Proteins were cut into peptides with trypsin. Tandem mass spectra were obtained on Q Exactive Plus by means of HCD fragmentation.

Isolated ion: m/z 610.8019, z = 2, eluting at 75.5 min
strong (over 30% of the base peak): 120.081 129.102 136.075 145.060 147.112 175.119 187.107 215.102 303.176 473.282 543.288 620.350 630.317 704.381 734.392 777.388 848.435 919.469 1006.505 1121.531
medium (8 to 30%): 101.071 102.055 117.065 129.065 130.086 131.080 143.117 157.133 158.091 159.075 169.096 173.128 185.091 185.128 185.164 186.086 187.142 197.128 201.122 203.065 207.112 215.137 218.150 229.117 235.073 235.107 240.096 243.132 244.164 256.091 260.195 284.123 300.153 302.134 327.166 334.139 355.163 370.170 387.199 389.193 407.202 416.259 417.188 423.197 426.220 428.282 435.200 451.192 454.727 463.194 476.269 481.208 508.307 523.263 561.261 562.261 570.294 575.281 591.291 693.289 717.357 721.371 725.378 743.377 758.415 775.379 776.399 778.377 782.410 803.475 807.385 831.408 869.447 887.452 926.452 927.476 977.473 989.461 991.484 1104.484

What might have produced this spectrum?
VDSANNFGIGAR - 0.99

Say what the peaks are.
mz,ion
120.081,Imm-F
158.091,y1-NH3+
175.119,y1+
187.107,a2+
215.102,b2+
284.123,b3-H2O+
302.134,b3+
303.176,y3+
355.163,b4-H2O+
416.259,y4+
473.282,y5+
620.350,y6+
734.392,y7+
831.408,y8-NH3+
848.435,y8+
919.469,y9+
1006.505,y10+
1121.531,y11+

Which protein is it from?
Porin, putative (VC_1854, Q9KQZ3), residues 354 to 365.

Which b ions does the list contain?
b2 and b3.